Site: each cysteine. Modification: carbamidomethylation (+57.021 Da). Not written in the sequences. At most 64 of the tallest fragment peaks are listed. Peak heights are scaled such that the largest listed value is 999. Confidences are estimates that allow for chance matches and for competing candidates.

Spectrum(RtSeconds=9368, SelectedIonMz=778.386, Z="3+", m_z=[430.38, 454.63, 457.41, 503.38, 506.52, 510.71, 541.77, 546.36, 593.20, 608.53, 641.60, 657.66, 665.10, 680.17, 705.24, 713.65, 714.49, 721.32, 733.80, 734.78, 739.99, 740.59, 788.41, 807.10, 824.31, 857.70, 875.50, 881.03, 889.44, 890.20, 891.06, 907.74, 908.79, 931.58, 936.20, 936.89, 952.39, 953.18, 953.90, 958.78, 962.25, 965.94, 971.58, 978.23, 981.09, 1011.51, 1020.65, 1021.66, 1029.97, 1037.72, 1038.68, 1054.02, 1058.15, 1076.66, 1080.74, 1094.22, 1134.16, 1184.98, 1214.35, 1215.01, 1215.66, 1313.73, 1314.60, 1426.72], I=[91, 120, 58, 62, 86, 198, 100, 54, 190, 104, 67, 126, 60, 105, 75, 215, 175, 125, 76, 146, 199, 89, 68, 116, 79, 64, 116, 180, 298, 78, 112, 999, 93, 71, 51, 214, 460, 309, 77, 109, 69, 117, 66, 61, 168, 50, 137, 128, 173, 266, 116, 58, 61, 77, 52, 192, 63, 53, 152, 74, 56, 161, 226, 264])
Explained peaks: 430.38 is y4; 593.20 is y5 +Y; 721.32 is y6 +Q; 907.74 is y7 +W; 1020.65 is y8 +I; 510.71 is y8++; 1214.35 is b10; 1313.73 is b11 +V; 657.66 is b11++; 1426.72 is b12 +I; 807.10 is b13++ +W; 952.39 is b15++ +QY; 981.09 is b16++ +G; 1037.72 is b17++ +L; 1094.22 is b18++ +L; 889.44 is y7-H2O; 788.41 is y13-H2O++; 1076.66 is y18-H2O++; 1011.51 is b8-NH3; 908.79 is y7 13C
ID: YLNDAYQCADVIWQYGLLK
Match confidence: 99%
Competing matches: none
PTMs: only the fixed ones | Theoretical neutral mass: 2332.1198 Da | Bond coverage: 9 of 18 | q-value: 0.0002 | From protein: Glutathione S-transferase LANCL1 (LANCL1, F1MVX2) | Protein positions: 298-316 | Organism: Bos taurus | Observed mass: 2332.136 Da

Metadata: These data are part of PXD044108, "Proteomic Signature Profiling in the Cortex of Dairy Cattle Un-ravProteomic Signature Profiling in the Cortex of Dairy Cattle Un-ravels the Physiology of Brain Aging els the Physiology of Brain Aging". The sample originates from Bos taurus. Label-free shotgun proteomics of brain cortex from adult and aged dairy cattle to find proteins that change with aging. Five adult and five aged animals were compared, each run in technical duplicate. Conditions of this sample: material: brain cortex; health: healthy; treatment: adult (7-12 years). Proteins were cut into peptides with trypsin. Instrument: LTQ Orbitrap; fragmentation: CID. Low-resolution MS/MS; allow 0.5 m/z on fragment masses.